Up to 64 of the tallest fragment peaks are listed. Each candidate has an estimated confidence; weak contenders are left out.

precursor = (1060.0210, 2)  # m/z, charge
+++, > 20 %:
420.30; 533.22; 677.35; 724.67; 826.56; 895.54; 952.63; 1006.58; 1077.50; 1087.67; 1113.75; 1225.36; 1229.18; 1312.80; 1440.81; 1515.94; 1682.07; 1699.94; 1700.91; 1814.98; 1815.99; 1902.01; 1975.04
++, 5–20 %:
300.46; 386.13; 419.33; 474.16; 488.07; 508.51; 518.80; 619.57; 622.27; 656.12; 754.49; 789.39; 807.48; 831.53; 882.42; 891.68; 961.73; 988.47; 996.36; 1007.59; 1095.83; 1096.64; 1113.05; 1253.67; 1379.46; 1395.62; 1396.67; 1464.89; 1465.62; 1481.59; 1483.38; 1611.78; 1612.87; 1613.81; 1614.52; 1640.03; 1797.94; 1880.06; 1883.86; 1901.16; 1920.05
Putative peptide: [iTRAQ8plex]-DSPGETDAFGNSEGK[iTRAQ8plex] 0.99
Calculated monoisotopic mass: 2118.0327 Da | Neutral mass: 2118.027 Da | Stretches of unproven order: G4-T6, G10-N11, S12-E13, G14-K15
Peaks accounted for: {"b1": 420.30, "y2": 508.51, "y3-H2O": 619.57, "y4": 724.67, "b6": 891.68, "y6": 895.54, "b7-H2O": 988.47, "b7": 1006.58, "b7+i": 1007.59, "b8": 1077.50, "y8-NH3": 1096.64, "y8": 1113.75, "a10": 1253.67, "y10-NH3": 1312.80, "b11": 1395.62, "b11+i": 1396.67, "y11-H2O": 1440.81, "y12": 1515.94, "b13": 1611.78, "y13": 1612.87, "y13+i": 1613.81, "y14": 1699.94, "y14+i": 1700.91}

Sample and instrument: Sample origin: Rattus rattus. Digestion protease: trypsin. Fragmentation: CID; instrument: LTQ Orbitrap Velos. Expect fragment mass errors of up to 0.5 m/z.